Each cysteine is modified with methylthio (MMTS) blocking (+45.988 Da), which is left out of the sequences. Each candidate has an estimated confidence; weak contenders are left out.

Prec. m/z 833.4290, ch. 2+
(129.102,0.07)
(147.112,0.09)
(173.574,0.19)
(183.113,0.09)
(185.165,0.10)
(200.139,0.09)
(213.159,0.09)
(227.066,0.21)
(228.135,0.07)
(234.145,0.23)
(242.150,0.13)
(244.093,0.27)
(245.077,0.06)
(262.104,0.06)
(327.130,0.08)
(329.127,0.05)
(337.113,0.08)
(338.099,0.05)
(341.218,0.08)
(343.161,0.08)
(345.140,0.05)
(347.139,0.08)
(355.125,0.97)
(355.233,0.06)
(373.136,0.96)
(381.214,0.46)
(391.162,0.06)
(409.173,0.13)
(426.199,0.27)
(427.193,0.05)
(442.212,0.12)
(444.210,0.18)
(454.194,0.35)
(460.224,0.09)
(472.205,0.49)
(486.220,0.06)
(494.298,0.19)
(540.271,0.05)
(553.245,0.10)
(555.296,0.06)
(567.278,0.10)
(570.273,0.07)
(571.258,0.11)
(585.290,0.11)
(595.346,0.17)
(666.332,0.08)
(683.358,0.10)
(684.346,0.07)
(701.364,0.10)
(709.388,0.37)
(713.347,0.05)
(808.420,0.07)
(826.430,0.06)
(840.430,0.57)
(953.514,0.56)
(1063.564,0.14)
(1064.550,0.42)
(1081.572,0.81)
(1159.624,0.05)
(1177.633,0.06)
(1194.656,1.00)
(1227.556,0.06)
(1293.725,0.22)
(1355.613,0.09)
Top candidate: EDQVIQLMNTIFSK
Reliability: 99%
Runners-up: none
Monoisotopic mass: 1664.8444 Da | Mass error: -0.5 ppm | Intensity explained: 82% | Bond coverage: 12 of 13 | From protein: Dolichyl-diphosphooligosaccharide--protein glycosyltransferase subunit 2 (Rpn2, Q9DBG6) | Residues: 230-243 | Precursor neutral mass: 1664.843 Da | Order not fixed by the main ion series: E1-D2
Fragment ions: 1194.656 is y10, 355.125 is b3-18, 373.136 is b3, 1081.572 is y9, 840.430 is y7, 953.514 is y8, 472.205 is b4, 381.214 is y3, 1064.550 is y9-17, 709.388 is y6, 454.194 is b4-18, 244.093 is internal DQ, 234.145 is y2, 1293.725 is y11, 227.066 is b2-18, 494.298 is y4, 444.210 is a4, 595.346 is y5, 1063.564 is y9-18, 242.150 is internal IQ, 585.290 is b5, 185.165 is internal VI-28, 567.278 is b5-18, 200.139 is internal QV-28, 147.112 is y1, 213.159 is internal VI, 460.224 is internal LMNT, 347.139 is internal MNT, 343.161 is internal DQV, 341.218 is internal QVI, 129.102 is y1-18, 228.135 is internal QV, 808.420 is b7-18, 1177.633 is y10-17, 826.430 is b7, 245.077 is b2, 355.233 is internal IQL, 713.347 is b6, 329.127 is internal MNT-18, 345.140 is a3

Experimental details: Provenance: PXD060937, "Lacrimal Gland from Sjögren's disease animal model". The sample under study is from Mus musculus. Proteins were proteolysed with trypsin. Which instrument and fragmentation? Orbitrap Fusion ETD and HCD.